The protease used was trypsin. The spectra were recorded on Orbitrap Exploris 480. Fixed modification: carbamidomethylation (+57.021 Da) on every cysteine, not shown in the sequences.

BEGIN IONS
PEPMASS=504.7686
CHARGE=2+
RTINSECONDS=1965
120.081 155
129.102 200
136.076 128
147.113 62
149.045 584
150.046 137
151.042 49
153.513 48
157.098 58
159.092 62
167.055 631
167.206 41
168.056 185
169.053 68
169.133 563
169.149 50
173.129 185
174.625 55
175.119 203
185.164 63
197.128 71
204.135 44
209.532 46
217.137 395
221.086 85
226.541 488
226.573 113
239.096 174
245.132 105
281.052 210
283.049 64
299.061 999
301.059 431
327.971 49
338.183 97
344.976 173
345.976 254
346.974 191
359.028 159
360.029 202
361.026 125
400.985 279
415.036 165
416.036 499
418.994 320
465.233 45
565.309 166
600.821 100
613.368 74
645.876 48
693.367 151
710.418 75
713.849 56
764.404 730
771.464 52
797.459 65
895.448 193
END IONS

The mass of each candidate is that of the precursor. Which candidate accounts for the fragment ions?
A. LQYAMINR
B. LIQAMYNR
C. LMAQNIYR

C (LMAQNIYR). Matching the b and y ions to the spectrum gives 2 for A, 2 for B and 7 for C.

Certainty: 99%
Ion assignments: y1 = 175.119, y2 = 338.183, y4 = 565.309, y5 = 693.367, y6 = 764.404, y7 = 895.448, b2 = 245.132, a2 = 217.137, imm Y = 136.076